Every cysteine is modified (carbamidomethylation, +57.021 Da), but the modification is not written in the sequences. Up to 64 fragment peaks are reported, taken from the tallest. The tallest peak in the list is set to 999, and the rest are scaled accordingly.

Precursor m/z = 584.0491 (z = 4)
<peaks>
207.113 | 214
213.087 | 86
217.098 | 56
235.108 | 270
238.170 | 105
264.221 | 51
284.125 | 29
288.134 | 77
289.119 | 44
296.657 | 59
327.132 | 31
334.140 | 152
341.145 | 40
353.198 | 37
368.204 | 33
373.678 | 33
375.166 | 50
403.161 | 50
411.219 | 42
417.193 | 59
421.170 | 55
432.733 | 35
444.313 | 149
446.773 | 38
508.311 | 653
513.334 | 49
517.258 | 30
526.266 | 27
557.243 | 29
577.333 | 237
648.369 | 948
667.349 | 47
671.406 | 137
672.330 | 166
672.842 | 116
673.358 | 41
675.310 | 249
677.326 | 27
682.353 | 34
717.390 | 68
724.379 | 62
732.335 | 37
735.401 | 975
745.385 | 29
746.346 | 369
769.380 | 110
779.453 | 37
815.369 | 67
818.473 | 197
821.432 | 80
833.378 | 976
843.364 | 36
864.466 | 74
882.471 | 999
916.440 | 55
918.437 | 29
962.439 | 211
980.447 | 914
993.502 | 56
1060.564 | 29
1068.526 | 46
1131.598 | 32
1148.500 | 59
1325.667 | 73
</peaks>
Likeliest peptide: K(+4)K(+4)PGDASSLPDAGLS(ph)PGSQVDSK(+4) - 85%
Modified residues: a SILAC label on K1, a SILAC label on K2, phosphorylation on S15 and a SILAC label on K23; Chemical formula: C94H146[2H]12N27O39P; Calculated mass: 2332.1701 Da; Precursor mass error: -1.2 ppm; Matched intensity: 5%; Bonds covered: 6 of 22; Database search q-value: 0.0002; Protein: Unconventional myosin-IXb (MYO9B, Q13459); Order not fixed by the main ion series: K1-S8, P10-S15, G17-V20, S22-K23
Annotation:
- 238.17: y(2)
- 353.20: y(3)
- 411.22: y(8)^2
- 446.77: b(9)^2
- 724.38: y(7)
- 779.45: b(8)
- 821.43: y(8)
- 1060.56: y(11)-98
- 1131.60: y(12)-98

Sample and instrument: The sample was prepared from Homo sapiens. Protease used: trypsin. What were the spectra measured on? Q Exactive HF-X. Fragment peaks have been charge-reduced to 1+ wherever their charge could be determined.